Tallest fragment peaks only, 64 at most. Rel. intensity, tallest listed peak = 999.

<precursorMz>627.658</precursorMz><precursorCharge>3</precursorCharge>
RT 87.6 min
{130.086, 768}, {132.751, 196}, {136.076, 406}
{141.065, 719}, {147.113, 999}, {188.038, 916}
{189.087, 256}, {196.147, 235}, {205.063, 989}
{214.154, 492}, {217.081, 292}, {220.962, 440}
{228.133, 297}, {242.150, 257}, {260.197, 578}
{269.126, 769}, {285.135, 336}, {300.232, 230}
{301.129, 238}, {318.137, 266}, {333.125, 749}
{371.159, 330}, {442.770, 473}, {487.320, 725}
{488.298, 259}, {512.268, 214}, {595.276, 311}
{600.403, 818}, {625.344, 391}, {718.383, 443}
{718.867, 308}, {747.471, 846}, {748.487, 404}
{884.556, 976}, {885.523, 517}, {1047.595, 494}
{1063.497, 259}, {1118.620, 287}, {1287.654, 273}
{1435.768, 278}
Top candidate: GM[+15.9949]QLSETAYHFLGGLIK
Estimated probability: 0.99
PTMs: oxidation on M2 | Monoisotopic mass: 1879.9502 Da | Intensity explained: 62% | Bond coverage: 11 of 16 | Neutral mass: 1879.952 Da | Residues the ladder does not order: G1-M2, S5-T7, G13-L15
Fragment annotation: 130.086 is y1-NH3+, 136.076 is immonium Y, 141.065 is b2-CH4SO+, 147.113 is y1+, 189.087 is SE-CO internal, 205.063 is b2+, 214.154 is QL-CO internal, 217.081 is SE internal, 228.133 is LGG internal, 242.150 is QL internal, 260.197 is y2+, 285.135 is HF internal, 301.129 is YH internal, 333.125 is b3+, 442.770 is y8++, 487.320 is y5+, 600.403 is y6+, 718.383 is y13++, 747.471 is y7+, 1047.595 is y9+, 1118.620 is y10+, 1435.768 is y13+

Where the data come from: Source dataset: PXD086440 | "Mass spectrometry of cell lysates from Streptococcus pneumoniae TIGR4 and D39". Species in the dataset: Streptococcus pneumoniae TIGR4 and Streptococcus pneumoniae D39. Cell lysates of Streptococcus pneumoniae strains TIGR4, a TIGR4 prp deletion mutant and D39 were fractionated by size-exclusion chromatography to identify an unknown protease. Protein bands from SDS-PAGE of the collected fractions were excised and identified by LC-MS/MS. Sample conditions: strain: TIGR4; genotype: wild type; material: cell lysate; extract: size-exclusion fractions 4-5, >10 kDa, SDS-PAGE band. Cleaved with trypsin. Source instrument: Q Exactive HF.